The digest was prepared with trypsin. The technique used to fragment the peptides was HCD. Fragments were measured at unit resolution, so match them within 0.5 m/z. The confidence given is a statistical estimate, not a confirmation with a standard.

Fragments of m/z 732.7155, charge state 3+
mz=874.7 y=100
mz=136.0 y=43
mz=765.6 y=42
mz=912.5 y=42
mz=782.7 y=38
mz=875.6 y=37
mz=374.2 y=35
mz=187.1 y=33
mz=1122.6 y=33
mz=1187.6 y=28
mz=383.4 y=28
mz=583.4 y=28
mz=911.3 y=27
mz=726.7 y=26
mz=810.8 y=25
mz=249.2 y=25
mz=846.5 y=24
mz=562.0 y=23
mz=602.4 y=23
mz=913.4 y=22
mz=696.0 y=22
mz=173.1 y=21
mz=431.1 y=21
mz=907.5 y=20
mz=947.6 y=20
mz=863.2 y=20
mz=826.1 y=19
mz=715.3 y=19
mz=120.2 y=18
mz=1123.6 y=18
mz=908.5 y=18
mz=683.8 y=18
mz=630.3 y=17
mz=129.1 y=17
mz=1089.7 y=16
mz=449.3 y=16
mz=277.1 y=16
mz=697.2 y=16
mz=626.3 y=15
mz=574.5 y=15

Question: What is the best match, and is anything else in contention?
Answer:
1. EGFDPSVVKDPLFYLDARK: confident

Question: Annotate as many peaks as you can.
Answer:
- 374.2: y(3)
- 602.4: y(5)
- 765.6: y(6)
- 383.4: y(6)²⁺
- 912.5: y(7)
- 1122.6: y(9)
- 562.0: y(9)²⁺
- 782.7: y(13)²⁺
- 826.1: y(14)²⁺
- 874.7: y(15)²⁺
- 583.4: y(15)³⁺
- 187.1: b(2)
- 449.3: b(4)
- 947.6: b(17)²⁺
- 129.1: y(1)-H2O
- 431.1: b(4)-H2O
- 726.7: parent-H2O³⁺
- 120.2: immonium F
- 136.0: immonium Y
- 913.4: y(7) iso1
- 1123.6: y(9) iso1

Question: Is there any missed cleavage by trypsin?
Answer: It contains 2, located after K9 and R18.